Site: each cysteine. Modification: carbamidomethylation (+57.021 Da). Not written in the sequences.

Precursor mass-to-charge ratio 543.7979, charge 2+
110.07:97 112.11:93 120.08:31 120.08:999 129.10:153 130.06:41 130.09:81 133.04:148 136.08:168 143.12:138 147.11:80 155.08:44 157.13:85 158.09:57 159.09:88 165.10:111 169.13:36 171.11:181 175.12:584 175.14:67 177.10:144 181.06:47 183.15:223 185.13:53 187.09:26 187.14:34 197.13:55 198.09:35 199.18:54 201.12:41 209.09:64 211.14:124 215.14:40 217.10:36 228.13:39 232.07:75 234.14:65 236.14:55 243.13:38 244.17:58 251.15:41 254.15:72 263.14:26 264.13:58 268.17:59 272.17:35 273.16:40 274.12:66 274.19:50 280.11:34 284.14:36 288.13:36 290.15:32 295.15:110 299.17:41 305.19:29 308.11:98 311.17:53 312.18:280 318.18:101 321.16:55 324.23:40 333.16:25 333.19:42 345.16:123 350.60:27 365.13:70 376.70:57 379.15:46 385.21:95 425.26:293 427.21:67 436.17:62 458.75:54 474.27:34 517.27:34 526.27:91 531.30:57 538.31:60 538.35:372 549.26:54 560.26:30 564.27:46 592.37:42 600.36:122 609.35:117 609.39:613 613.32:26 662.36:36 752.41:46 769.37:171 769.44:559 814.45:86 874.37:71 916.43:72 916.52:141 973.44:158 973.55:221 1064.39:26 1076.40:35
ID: LGFCALIHR - high, 99%
Modified residues: only the fixed ones
Calculated monoisotopic mass: 1085.5804 Da
Precursor error: +0.8 ppm
Matched intensity: 38%
Source protein: Alpha-actinin-1 (ACTN1, P12814)
Organism: Homo sapiens
Peaks accounted for: 175.12 is y1, 312.18 is y2, 425.26 is y3, 305.19 is y5^2+, 385.21 is y6^2+, 458.75 is y7^2+, 171.11 is b2, 318.18 is b3, 158.09 is y1-NH3, 295.15 is y2-NH3, 376.70 is y6-NH3^2+, 143.12 is a2, 157.13 is int. AL-CO, 185.13 is int. AL, 232.07 is int. CA, 251.15 is int. IH, 280.11 is int. FC-CO, 308.11 is int. FC, 345.16 is int. CAL, 365.13 is int. GFC, 379.15 is int. FCA, 110.07 is Imm-H, 120.08 is Imm-F, 133.04 is Imm-C(cam)

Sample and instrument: Derived from Homo sapiens. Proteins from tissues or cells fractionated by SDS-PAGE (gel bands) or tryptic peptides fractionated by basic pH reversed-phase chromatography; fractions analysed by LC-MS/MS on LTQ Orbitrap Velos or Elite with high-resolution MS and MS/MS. Conditions of this sample: clinical group: histologically normal; time: adult; material: gallbladder; extract: SDS-PAGE gel protein fractionation; method: gel fractionation, LTQ Orbitrap Elite; fraction: 09. Fragmented by HCD.